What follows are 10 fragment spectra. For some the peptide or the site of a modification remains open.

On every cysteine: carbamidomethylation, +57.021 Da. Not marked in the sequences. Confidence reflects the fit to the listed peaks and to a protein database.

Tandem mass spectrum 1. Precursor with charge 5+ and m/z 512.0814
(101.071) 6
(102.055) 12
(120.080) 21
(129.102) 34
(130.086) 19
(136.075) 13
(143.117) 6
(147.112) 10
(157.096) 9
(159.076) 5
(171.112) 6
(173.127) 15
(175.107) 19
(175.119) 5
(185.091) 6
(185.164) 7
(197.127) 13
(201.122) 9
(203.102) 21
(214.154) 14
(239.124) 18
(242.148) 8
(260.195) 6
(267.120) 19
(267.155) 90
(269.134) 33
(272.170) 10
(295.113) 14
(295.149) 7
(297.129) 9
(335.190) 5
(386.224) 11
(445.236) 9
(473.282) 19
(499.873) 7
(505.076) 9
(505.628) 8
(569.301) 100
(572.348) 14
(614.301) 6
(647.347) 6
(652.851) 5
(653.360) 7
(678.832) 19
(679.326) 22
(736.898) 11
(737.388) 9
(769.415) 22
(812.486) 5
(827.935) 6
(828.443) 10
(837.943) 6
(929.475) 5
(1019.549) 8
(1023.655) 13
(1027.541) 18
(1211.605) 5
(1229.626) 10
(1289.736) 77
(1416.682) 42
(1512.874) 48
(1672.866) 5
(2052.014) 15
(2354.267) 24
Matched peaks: 147.112 y1, 335.190 y3, 569.301 y5, 769.415 y7, 2354.267 y24, 203.102 b2, 837.943 b18 2+, 129.102 y1-H2O, 130.086 y1-NH3, 185.091 b2-H2O, 929.475 b20-NH3 2+, 175.107 a2, 242.148 int GAL, 120.080 immonium F
Proposed peptide: TTTGNKVFGALKGAVDGGLSIPHSTK
Match confidence: about even, 60%
Observed mass: 2555.371 Da

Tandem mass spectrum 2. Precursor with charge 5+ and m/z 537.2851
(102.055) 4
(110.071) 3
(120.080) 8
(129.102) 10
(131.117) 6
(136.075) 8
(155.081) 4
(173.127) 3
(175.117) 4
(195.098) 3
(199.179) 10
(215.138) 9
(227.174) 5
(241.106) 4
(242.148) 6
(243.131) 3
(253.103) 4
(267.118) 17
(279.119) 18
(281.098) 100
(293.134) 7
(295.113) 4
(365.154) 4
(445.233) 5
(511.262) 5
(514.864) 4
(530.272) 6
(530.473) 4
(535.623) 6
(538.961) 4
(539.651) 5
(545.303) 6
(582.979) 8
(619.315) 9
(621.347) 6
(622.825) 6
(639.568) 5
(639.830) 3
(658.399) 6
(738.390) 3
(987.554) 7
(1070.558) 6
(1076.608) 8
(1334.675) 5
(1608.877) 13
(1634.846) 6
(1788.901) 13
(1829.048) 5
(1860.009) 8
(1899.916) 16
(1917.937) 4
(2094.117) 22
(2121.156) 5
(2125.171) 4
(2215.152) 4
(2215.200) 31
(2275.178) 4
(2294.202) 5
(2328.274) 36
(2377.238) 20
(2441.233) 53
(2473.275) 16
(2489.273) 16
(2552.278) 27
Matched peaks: 175.117 y1, 582.979 y15 3+, 1860.009 y16, 2094.117 y18, 2294.202 y20, 2441.233 y21, 242.148 b2, 2377.238 y21-CH4SO, 2552.278 y22-NH3, 102.055 immonium E, 110.071 immonium H, 120.080 immonium F
Proposed peptide: LQM[Oxidation]EAPHIIVGTPGRVFDM[Oxidation]LNRR
Match confidence: highly likely, 90%
Mods: oxidation on M3 and oxidation on M19 | Calculated monoisotopic mass: 2681.3894 Da | Share of listed intensity explained: 25% | Observed mass: 2681.389 Da | Stretches of unproven order: L1-Q2, E4-A5, P6-H7, I9-R22

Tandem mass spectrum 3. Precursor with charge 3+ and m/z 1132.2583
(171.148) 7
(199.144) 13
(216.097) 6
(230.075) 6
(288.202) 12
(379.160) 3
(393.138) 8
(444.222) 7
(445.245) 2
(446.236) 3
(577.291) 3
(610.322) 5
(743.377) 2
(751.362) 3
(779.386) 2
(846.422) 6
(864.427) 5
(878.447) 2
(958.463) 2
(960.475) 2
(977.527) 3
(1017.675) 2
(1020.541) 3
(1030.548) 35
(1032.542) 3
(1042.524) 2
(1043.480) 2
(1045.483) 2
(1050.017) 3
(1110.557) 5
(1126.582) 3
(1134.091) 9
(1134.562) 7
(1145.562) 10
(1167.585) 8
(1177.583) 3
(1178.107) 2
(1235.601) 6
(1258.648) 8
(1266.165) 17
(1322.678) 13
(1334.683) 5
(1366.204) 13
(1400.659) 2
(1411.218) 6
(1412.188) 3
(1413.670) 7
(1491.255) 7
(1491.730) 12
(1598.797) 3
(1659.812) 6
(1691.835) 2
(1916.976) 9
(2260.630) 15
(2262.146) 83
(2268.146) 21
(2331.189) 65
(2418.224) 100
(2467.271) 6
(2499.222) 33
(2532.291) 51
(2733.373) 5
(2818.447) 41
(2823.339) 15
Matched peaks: 288.202 y2, 1030.548 y10, 1145.562 y11, 1258.648 y12, 1916.976 y18, 2331.189 y22, 2418.224 y23, 1266.165 y24 2+, 1322.678 y25 2+, 1366.204 y26 2+, 2818.447 y27, 1491.255 y28 2+, 1598.797 y30 2+, 199.144 b2, 577.291 b5, 751.362 b7, 864.427 b8, 977.527 b9, 846.422 b8-H2O, 171.148 a2, 1126.582 p-NH3 3+, 216.097 int SQ, 379.160 int SQY
Proposed peptide: VVSQYSSLLSPMSVNAVM[Oxidation]KVIDPATATSVDLR
Match confidence: highly likely, 85%
Mods: oxidation on M18 | Calculated monoisotopic mass: 3393.7524 Da | Share of listed intensity explained: 51% | Observed mass: 3393.753 Da | Stretches of unproven order: S3-Q4, P11-V14, N15-V20, P23-D30, L31-R32

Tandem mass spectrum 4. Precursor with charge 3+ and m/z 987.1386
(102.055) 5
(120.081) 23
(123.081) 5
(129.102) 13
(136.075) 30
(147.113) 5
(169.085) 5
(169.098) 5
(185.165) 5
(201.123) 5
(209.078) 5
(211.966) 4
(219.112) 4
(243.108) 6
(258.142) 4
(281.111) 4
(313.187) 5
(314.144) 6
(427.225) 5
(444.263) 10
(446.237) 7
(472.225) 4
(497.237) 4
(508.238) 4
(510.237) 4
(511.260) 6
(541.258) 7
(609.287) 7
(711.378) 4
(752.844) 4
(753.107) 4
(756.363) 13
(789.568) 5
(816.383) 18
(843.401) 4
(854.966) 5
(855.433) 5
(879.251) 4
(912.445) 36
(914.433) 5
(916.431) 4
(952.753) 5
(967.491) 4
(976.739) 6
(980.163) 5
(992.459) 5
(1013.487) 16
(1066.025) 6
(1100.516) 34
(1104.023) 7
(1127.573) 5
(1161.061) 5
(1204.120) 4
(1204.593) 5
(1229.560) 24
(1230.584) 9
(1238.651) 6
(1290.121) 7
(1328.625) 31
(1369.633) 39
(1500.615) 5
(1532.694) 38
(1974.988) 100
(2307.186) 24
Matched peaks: 147.113 y1, 508.238 y4, 609.287 y5, 756.363 y6, 1013.487 y9, 1100.516 y10, 1229.560 y11, 1328.625 y12, 541.258 b5, 855.433 b7, 912.445 b8, 1369.633 b13, 1532.694 b14, 816.383 b15 2+, 129.102 y1-H2O, 258.142 y2-H2O, 102.055 immonium E, 120.081 immonium F, 136.075 immonium Y
Proposed peptide: DPTNIKWGEAGAEYVVESTGVFTTMEK
Match confidence: almost certain, 99%
Mods: none | Calculated monoisotopic mass: 2958.3957 Da | Share of listed intensity explained: 50% | Observed mass: 2958.394 Da | Stretches of unproven order: D1-I5, K6-W7, E9-E13, T19-V21, T24-E26

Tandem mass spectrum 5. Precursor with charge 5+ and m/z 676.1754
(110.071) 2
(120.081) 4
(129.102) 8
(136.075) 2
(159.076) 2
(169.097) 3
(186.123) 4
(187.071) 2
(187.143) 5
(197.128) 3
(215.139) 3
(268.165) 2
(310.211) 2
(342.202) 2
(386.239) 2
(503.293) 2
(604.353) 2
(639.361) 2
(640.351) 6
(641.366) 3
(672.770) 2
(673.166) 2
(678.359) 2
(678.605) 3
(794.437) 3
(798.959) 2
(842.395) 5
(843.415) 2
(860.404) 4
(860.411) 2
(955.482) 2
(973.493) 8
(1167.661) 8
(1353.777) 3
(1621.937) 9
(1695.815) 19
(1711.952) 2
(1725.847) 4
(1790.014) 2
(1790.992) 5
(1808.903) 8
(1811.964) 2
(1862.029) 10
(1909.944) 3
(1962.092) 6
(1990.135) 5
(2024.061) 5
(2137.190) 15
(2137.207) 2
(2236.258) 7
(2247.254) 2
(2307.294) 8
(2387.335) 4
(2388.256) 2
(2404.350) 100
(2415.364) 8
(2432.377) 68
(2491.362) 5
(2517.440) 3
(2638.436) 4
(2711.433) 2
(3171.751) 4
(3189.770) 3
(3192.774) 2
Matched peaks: 503.293 y4, 640.351 y5, 1790.992 y15, 1862.029 y16, 1990.135 y17, 2137.207 y18, 2236.258 y19, 2307.294 y20, 2404.350 y21, 2517.440 y22, 187.071 b2, 860.411 b9, 973.493 b10, 2491.362 b24, 2638.436 b25, 2387.335 y21-NH3, 842.395 b9-H2O, 955.482 b10-H2O, 159.076 a2, 672.770 p-NH3 5+, 169.097 int PA, 186.123 int GK, 187.143 int TL-CO, 197.128 int TL-H2O, 215.139 int TL, 268.165 int PAV, 110.071 immonium H, 120.081 immonium F
Proposed peptide: GESSGKNVTLPAVFKAPIRPDIVNFVHTNLR
Match confidence: highly likely, 90%
Mods: none | Calculated monoisotopic mass: 3375.8415 Da | Share of listed intensity explained: 50% | Observed mass: 3375.841 Da | Stretches of unproven order: G1-E2, S3-T9, P17-N24, T28-R31

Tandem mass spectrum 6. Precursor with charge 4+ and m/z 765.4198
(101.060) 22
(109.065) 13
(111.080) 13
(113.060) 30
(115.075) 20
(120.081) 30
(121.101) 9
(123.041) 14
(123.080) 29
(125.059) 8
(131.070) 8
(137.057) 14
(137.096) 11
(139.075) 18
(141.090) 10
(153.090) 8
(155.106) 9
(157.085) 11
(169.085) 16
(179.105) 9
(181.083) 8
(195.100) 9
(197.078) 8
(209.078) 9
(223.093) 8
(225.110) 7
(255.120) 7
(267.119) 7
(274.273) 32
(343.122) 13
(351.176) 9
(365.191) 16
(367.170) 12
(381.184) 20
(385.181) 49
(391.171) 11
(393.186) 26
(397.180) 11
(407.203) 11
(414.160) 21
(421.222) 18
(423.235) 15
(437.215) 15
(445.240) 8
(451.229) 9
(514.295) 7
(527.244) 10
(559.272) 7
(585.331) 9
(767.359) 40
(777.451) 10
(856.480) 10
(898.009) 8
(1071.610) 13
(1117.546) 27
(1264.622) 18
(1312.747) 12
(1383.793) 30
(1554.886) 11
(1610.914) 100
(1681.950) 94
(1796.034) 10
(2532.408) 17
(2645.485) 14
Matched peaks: 514.295 y4, 585.331 y5, 856.480 y8, 1071.610 y10, 1312.747 y13, 1383.793 y14, 777.451 y16 2+, 1610.914 y17, 1681.950 y18, 898.009 y19 2+, 2532.408 y25, 2645.485 y26, 343.122 b3, 414.160 b4, 527.244 b5, 1117.546 b10, 559.272 b10 2+, 1264.622 b11, 120.081 immonium F
Proposed peptide: [Acetyl]-GDQALSFLKDFLAGGIAAAVSKTAVAPIER
Match confidence: highly likely, 90%
Mods: acetylation on the N-terminus | Calculated monoisotopic mass: 3057.6499 Da | Share of listed intensity explained: 41% | Taxon: Mus musculus | Observed mass: 3057.650 Da | Stretches of unproven order: G1-Q3, S6-D10, G15-I16, A18-V20, S21-K22, T23-V25, P27-R30

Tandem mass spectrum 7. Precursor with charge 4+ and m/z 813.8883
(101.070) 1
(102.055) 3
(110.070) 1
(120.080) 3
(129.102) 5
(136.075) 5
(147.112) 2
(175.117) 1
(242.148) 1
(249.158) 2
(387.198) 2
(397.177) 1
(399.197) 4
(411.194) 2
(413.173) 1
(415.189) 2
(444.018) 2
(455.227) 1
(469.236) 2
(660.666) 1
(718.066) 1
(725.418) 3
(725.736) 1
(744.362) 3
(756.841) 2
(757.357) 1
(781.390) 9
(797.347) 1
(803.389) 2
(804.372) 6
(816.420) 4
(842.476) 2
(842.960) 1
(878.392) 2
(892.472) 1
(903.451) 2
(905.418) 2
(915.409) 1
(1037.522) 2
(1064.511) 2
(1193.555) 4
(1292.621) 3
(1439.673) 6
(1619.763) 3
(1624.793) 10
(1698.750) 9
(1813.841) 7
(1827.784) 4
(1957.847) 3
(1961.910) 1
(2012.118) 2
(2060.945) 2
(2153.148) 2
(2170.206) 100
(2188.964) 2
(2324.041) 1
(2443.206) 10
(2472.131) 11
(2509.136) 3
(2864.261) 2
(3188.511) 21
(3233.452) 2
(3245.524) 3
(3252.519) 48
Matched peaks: 147.112 y1, 744.362 y6, 1813.841 y14, 2188.964 y17, 2472.131 y19, 781.390 b7, 1064.511 b9, 1193.555 b10, 1292.621 b11, 1439.673 b12, 2509.136 b20, 2864.261 b23, 129.102 y1-H2O, 102.055 immonium E, 110.070 immonium H, 120.080 immonium F, 136.075 immonium Y
Proposed peptide: GTISREHPWEVM[Oxidation]PDLYFYRDPEEIEK
Match confidence: highly likely, 90%
Mods: oxidation on M12 | Calculated monoisotopic mass: 3251.5234 Da | Share of listed intensity explained: 20% | Observed mass: 3251.524 Da | Stretches of unproven order: G1-H7, P8-W9, P13-D20, P21-E23, I24-E25

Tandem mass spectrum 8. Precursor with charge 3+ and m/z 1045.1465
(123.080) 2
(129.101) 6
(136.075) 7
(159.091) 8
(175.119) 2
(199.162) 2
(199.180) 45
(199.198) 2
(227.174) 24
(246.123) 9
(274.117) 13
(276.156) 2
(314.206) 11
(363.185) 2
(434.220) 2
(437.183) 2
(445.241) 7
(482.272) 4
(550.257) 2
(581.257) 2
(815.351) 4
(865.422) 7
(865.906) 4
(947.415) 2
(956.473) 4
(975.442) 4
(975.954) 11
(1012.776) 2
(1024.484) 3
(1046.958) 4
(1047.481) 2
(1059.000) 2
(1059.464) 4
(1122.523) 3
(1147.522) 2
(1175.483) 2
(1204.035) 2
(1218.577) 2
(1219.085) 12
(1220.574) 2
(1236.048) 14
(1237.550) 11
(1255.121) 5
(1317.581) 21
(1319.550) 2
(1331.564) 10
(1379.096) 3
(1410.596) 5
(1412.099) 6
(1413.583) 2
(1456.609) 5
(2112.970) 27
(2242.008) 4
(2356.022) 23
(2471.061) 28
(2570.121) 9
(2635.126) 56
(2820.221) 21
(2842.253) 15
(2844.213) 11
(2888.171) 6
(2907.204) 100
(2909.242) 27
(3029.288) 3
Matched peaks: 276.156 y2, 363.185 y3, 434.220 y4, 581.257 y5, 815.351 y7, 1059.464 y9, 865.422 y15 2+, 975.442 y17 2+, 2112.970 y18, 2242.008 y19, 2356.022 y20, 2471.061 y21, 1236.048 y21 2+, 1317.581 y22 2+, 2820.221 y23, 1410.596 y23 2+, 2907.204 y24, 227.174 b2, 314.206 b3, 1204.035 y21-CH4SO 2+, 2570.121 y22-CH4SO, 482.272 b4-H2O, 199.180 a2, 246.123 int SW-CO, 274.117 int SW, 437.183 int SWY, 136.075 immonium Y, 159.091 immonium W
Proposed peptide: LISWYDNEYGYSNRVVDLMAYM[Oxidation]ASKE
Match confidence: almost certain, 99%
Mods: oxidation on M22 | Calculated monoisotopic mass: 3132.4209 Da | Share of listed intensity explained: 63% | Observed mass: 3132.418 Da | Stretches of unproven order: G10-Y11, S12-D17, L18-M19, A20-Y21, K25-E26

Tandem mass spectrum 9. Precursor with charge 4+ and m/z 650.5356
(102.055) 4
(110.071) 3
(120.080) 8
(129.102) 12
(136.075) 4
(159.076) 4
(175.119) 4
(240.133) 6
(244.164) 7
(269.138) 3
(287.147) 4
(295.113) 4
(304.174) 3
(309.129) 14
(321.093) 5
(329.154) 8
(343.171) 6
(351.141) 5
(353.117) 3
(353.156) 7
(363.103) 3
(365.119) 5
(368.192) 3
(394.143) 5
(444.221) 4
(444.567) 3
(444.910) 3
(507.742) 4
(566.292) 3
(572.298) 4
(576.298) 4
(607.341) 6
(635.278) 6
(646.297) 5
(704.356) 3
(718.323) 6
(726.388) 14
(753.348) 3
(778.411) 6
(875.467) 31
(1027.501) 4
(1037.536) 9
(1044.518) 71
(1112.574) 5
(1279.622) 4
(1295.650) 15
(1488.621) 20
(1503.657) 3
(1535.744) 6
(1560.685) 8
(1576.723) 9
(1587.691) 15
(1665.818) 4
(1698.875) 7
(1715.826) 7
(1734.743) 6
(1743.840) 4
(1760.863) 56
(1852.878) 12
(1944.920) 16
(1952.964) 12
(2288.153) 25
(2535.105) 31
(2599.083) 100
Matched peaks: 175.119 y1, 718.323 y6, 507.742 b8 2+, 1488.621 b13, 1587.691 b14, 1734.743 b15, 102.055 immonium E, 110.071 immonium H, 120.080 immonium F
Proposed peptide: LRRECPSDECGAGVFM[Oxidation]GSHFDR
Match confidence: highly likely, 90%
Mods: oxidation on M16 | Calculated monoisotopic mass: 2598.1162 Da | Share of listed intensity explained: 10% | Taxon: Mus musculus | Observed mass: 2598.113 Da | Stretches of unproven order: L1-D8, E9-G13, G17-D21

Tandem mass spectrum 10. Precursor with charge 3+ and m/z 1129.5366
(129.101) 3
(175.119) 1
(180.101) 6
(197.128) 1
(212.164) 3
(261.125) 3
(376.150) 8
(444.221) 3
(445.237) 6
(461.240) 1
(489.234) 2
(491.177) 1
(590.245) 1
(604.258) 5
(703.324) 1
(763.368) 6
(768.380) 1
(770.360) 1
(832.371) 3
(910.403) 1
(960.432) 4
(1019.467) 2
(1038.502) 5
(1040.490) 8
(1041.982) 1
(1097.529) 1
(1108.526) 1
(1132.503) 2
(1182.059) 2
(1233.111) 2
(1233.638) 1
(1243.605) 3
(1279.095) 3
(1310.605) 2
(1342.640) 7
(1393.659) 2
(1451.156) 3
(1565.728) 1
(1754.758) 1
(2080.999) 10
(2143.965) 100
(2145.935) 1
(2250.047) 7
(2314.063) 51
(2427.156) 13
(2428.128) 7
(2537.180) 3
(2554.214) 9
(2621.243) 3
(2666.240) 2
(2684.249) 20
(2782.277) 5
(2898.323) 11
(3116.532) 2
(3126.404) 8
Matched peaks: 175.119 y1, 763.368 y7, 910.403 y8, 1038.502 y9, 2143.965 y18, 2314.063 y20, 2427.156 y21, 2684.249 y23, 1342.640 y23 2+, 2898.323 y25, 261.125 b2, 376.150 b3, 489.234 b4, 604.258 b5, 703.324 b6, 832.371 b7, 960.432 b8, 1243.605 b11, 1233.638 y11-NH3, 1393.659 y12-NH3, 2537.180 y22-H2O, 2666.240 y23-H2O, 197.128 b2-CH4SO, 461.240 a4, 491.177 int M[Oxidation]DLD
Proposed peptide: LM[Oxidation]DLDVEQLGIPEQEYSCVIKM[Oxidation]PSGEFAR
Match confidence: highly likely, 90%
Mods: oxidation on M2 and oxidation on M22 | Calculated monoisotopic mass: 3385.5880 Da | Share of listed intensity explained: 70% | Taxon: Mus musculus | Observed mass: 3385.588 Da | Stretches of unproven order: L1-M2, G10-I11, P12-I20, P23-A28

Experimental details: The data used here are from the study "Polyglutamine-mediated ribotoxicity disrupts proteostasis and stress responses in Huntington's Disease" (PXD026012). The study covers Homo sapiens and Mus musculus. Polysome or detergent-resistant aggregate proteins precipitated with methanol-chloroform, reduced, alkylated and trypsin digested in urea. Peptides were separated by nanoLC on a C18 EASY-Spray column and analysed by data-dependent MS/MS on a Q Exactive Plus or Orbitrap Elite. Protease: trypsin. Fragments with a clear isotope pattern were recalculated as singly charged ions.